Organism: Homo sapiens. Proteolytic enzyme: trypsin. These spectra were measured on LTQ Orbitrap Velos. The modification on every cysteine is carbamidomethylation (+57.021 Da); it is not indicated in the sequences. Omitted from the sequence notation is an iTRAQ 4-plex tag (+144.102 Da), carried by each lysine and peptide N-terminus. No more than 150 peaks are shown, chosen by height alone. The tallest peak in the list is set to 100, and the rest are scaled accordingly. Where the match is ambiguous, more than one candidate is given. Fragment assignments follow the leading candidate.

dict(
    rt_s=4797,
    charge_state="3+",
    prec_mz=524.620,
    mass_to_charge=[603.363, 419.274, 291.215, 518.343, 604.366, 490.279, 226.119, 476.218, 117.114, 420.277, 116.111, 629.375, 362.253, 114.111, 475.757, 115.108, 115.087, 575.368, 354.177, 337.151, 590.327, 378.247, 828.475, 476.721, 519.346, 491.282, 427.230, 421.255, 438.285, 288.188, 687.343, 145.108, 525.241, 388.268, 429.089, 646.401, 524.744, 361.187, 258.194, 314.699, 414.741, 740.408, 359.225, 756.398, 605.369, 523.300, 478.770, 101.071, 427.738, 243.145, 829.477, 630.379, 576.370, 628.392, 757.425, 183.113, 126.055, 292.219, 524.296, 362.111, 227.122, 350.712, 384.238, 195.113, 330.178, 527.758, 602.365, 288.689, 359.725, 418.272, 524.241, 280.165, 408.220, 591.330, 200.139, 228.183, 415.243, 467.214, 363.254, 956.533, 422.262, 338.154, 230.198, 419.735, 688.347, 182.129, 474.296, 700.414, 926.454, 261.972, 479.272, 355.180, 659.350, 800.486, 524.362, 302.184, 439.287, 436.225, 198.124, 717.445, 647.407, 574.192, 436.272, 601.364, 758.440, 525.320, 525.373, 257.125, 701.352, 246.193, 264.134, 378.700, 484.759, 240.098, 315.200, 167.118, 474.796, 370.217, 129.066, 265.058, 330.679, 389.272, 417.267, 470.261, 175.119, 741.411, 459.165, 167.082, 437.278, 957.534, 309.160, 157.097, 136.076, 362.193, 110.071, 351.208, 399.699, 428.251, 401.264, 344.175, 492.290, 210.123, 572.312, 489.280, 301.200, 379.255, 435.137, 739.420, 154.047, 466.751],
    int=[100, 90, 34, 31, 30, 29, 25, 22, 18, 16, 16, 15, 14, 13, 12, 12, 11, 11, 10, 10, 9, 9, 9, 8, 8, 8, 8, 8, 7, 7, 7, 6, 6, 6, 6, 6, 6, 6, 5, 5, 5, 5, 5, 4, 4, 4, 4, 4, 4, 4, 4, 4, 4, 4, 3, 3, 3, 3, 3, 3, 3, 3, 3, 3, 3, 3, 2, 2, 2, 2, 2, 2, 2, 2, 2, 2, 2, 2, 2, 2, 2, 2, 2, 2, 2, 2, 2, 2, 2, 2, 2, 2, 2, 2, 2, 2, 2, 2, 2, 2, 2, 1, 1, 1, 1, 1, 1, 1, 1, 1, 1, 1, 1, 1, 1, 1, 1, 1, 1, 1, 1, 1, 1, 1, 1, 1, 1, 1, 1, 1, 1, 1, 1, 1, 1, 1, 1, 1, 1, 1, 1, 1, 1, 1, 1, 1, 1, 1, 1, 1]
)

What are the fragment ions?
291.215: y1 +K
362.253: y2 +A
419.274: y3 +G
518.343: y4 +V
646.401: y5 +Q
258.194: b1 +L
421.255: b2 +Y
926.454: b6
401.264: y3-H2O
629.375: y5-NH3
490.279: b3-H3PO4
603.363: b4-H3PO4
700.414: b5-H3PO4
828.475: b6-H3PO4
956.533: b7-H3PO4
230.198: a1
129.066: int. GA
157.097: int. VG
198.124: int. PQ-CO
226.119: int. PQ
257.125: int. QQ
354.177: int. PQQ
101.071: imm. Q
136.076: imm. Y
145.108: cleaved tag
114.111: reporter ion
115.108: reporter ion
116.111: reporter ion
117.114: reporter ion
227.122: int. PQ M+1
292.219: y1 M+1
355.180: int. PQQ M+1
363.254: y2 M+1
420.277: y3 M+1
422.262: b2 M+1
491.282: b3-H3PO4 M+1
492.290: b3-H3PO4 M+2
519.346: y4 M+1
604.366: b4-H3PO4 M+1
605.369: b4-H3PO4 M+2
630.379: y5-NH3 M+1
647.407: y5 M+1
829.477: b6-H3PO4 M+1
957.534: b7-H3PO4 M+1

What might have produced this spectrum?
- LYS[Phospho]LPQQVGAK: secure

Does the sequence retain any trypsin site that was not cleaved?
Missed cleavages: none.